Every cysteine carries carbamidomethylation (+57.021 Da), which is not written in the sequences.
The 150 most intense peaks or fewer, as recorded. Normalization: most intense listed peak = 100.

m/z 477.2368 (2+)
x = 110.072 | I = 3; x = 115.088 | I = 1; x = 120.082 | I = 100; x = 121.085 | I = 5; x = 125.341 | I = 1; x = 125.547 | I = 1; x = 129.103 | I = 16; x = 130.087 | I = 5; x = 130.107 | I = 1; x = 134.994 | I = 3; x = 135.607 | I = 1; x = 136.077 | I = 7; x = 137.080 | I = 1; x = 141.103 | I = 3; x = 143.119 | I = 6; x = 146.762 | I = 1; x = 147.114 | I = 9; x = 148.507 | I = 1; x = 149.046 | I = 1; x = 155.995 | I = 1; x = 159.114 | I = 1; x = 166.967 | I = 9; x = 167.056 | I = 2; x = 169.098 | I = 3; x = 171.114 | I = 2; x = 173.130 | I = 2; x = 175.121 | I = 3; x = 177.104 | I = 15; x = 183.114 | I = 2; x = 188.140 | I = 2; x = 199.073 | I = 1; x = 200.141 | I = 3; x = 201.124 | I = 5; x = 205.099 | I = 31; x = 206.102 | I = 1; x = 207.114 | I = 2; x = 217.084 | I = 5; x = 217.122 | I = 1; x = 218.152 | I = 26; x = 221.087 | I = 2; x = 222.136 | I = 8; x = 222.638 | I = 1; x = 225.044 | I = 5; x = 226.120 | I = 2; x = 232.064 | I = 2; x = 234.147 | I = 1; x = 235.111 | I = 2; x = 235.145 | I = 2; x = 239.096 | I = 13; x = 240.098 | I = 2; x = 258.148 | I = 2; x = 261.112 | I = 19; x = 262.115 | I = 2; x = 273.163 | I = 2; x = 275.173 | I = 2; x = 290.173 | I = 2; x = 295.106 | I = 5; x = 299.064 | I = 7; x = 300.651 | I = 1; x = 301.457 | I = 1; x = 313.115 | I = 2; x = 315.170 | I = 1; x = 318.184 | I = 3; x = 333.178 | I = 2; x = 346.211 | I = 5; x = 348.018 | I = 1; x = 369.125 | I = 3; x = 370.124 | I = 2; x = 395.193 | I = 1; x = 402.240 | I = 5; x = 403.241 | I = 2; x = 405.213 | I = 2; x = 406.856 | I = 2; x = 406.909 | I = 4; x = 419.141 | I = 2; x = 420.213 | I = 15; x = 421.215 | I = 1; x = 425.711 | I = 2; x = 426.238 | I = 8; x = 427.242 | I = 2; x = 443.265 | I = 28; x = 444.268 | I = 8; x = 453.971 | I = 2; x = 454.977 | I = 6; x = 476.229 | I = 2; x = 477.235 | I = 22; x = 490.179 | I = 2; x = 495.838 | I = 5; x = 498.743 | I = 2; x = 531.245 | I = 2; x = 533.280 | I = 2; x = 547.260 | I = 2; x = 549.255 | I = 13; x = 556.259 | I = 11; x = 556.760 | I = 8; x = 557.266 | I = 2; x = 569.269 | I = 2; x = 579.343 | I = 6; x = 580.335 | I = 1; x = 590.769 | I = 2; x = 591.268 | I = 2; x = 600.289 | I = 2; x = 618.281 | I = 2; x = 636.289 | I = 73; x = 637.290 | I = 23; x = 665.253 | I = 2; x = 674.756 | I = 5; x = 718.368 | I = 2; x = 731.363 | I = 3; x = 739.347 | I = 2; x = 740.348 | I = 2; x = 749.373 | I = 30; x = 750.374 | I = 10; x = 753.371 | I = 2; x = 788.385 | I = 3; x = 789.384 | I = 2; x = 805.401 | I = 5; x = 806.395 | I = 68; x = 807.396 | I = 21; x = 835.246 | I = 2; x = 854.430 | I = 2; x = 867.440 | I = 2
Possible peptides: {"FGLSESDAK": "firm, 99%"}
PTMs: none | Error: +9.3 ppm | Intensity explained: 65% | Bonds covered: 8 of 8 | From protein: Ribonuclease P protein subunit p30 (RPP30, P78346) | Taxon: Homo sapiens | Residues whose order the peaks leave open: none
Marked peaks:
ion	m/z
F immonium	120.082
F immonium isotope	121.085
y1-H2O	129.103
y1-NH3	130.087
y1-H2O isotope	130.107
internal-GL-CO	143.119
y1	147.114
internal-GL	171.114
a2	177.104
internal-SE-H2O	199.073
y2-H2O	200.141
y2-NH3	201.124
b2	205.099
b2 isotope	206.102
internal-SE	217.084
y2	218.152
internal-GLS	258.148
y3-H2O	315.170
b3	318.184
y3	333.178
b4	405.213
internal-SESD	419.141
y4	420.213
y4 isotope	421.215
p++	477.235
y5-H2O	531.245
y5	549.255
y6-H2O	618.281
y6	636.289
y6 isotope	637.290
y7-H2O	731.363
y7	749.373
y7 isotope	750.374
y8-H2O	788.385
y8-H2O isotope	789.384
y8	806.395
y8 isotope	807.396

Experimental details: Origin (species): Homo sapiens. Fragmentation | HCD.